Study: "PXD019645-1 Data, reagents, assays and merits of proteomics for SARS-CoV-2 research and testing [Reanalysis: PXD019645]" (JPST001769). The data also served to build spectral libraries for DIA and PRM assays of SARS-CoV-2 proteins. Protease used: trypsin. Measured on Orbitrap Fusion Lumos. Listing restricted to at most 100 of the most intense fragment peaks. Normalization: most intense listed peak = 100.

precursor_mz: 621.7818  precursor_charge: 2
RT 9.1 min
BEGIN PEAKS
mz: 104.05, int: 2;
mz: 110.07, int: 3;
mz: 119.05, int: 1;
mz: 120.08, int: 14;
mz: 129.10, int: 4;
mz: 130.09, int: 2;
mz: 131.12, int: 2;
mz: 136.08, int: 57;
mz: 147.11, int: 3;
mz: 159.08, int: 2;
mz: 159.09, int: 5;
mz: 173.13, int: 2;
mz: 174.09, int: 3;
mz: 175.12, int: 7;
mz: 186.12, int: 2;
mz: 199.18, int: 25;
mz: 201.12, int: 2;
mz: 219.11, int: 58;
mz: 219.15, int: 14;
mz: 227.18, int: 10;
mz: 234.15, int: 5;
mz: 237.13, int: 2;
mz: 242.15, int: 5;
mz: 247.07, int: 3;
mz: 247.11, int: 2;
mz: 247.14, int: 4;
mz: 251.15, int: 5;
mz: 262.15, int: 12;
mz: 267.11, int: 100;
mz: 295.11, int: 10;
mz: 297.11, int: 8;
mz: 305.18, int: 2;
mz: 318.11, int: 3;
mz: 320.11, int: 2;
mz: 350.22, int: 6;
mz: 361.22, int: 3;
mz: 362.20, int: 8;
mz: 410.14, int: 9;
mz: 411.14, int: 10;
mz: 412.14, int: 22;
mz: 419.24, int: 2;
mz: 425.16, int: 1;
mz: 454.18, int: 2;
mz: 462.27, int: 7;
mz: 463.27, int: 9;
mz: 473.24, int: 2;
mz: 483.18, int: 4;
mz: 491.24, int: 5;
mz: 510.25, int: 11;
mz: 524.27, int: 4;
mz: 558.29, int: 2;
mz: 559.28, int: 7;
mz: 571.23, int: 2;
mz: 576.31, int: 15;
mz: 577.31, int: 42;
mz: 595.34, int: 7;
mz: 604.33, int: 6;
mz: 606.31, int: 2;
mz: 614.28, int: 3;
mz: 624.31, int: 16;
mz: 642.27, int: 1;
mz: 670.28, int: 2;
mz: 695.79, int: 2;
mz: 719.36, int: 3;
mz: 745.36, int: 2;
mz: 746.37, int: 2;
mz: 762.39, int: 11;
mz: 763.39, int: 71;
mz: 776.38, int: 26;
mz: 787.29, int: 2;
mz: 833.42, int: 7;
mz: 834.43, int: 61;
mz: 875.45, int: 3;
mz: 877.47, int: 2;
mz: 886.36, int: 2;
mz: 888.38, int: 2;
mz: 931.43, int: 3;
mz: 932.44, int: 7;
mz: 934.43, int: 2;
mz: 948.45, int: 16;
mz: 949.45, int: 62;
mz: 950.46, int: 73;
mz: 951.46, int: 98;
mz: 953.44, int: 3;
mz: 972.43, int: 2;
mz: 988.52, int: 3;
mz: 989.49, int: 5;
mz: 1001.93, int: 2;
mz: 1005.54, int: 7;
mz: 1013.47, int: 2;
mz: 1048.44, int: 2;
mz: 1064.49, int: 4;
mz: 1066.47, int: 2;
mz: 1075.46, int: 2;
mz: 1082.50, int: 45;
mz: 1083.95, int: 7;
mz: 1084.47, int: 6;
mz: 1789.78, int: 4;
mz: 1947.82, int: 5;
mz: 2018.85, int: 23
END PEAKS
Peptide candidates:
- YMDAWNTVSR (confidence 99%)
Formula: C54H79N15O17S; Monoisotopic mass: 1241.5499 Da; Precursor error: -0.7 ppm; Precursor neutral mass: 1241.549 Da; Residues the ladder does not order: Y1-M2
Annotated peaks: [(175.12, "y1"), (262.15, "y2"), (361.22, "y3"), (462.27, "y4"), (576.31, "y5"), (762.39, "y6"), (833.42, "y7"), (948.45, "y8"), (295.11, "b2"), (410.14, "b3"), (559.28, "y5-NH3"), (745.36, "y6-NH3"), (931.43, "y8-NH3"), (267.11, "a2"), (318.11, "int MDA"), (104.05, "Imm-M"), (136.08, "Imm-Y"), (159.09, "Imm-W")]